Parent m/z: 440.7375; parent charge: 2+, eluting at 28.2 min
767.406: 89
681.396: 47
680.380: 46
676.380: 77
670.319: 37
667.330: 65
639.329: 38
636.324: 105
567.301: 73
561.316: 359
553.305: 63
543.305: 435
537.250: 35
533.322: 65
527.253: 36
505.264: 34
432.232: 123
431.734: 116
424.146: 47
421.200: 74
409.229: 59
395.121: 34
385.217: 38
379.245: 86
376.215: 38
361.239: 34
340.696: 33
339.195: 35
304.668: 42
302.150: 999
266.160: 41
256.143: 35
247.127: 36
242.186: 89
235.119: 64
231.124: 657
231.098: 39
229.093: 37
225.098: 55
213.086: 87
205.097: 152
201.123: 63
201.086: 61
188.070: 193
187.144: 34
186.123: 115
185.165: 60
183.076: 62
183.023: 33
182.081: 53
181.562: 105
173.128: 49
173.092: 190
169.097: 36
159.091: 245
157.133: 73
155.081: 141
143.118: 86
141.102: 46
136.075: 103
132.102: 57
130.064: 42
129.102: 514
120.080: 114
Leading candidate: EALKHPW (99%)
Chemical formula: C42H61N11O10 | Calculated mass: 879.4603 Da | Error: +0.2 ppm | Explained intensity: 38% | Neutral mass: 879.460 Da | Cleavage: one end was not made by the enzyme | Residues whose order the peaks leave open: K4-H5
Marked peaks: 205.097 y1, 302.150 y2, 567.301 y4, 680.380 y5, 340.696 y5^2, 376.215 y6^2, 201.086 b2, 676.380 b6, 421.200 y3-H2O, 183.076 b2-H2O, 561.316 b5-H2O, 173.092 a2, 431.734 precursor-H2O^2, 379.245 int(LKH), 159.091 imm(W), 432.232 precursor-H2O^2 13C

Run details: The sample analysed here came from Homo sapiens. The protease here was chymotrypsin. Fragmentation: HCD; instrument: Orbitrap Eclipse.